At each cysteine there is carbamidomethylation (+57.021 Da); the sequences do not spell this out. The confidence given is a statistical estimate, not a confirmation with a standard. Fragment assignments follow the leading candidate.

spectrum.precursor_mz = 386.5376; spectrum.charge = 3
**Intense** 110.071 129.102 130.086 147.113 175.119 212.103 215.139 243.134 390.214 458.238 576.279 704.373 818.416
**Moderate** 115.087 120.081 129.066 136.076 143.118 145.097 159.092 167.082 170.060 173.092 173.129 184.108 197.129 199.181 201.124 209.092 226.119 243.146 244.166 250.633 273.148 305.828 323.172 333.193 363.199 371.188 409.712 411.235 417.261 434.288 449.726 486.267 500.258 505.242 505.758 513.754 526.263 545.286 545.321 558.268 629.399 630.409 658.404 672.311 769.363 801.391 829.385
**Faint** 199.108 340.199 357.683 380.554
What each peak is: 147.11 y(1)+ +K | 333.19 y(2)+ +W | 390.21 y(3)+ +G | 505.24 y(4)+ +D | 576.28 y(5)+ +A | 704.37 y(6)+ +K | 818.42 y(7)+ +N | 409.71 y(7)++ | 458.24 y(8)++ +P | 305.83 y(8)+++ | 243.13 b(2)+ +LE | 129.10 y(1)-H2O+ | 130.09 y(1)-NH3+ | 558.27 y(5)-H2O+ | 801.39 y(7)-NH3+ | 449.73 y(8)-NH3++ | 513.75 y(9)-H2O++ | 215.14 a(2)+ | 184.11 PN-CO internal | 212.10 PN internal | 243.15 NK internal | 340.20 PNK internal | 411.24 PNKA internal | 526.26 PNKAD internal | 159.09 Imm-W
First choice: LEPNKADGWK (99%)
Calculated monoisotopic mass: 1156.5877 Da
Precursor mass error: +2.8 ppm
Share of listed intensity explained: 65%
Bond coverage: 8 of 9
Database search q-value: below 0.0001
Order not shown by the fragments: L1-E2

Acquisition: Sampled organism(s): Cricetulus griseus. Sample details: strain: CHO-K1GS (non-antibody producing); material: cell pellet; medium: CD FortiCHO with 4 mM L-glutamine; treatment: cycloheximide before harvest; dose: 100 µg/ml for 5 min; time: 96 h (exponential phase). Peptides were generated by digestion with trypsin. Acquired on Orbitrap Eclipse with HCD.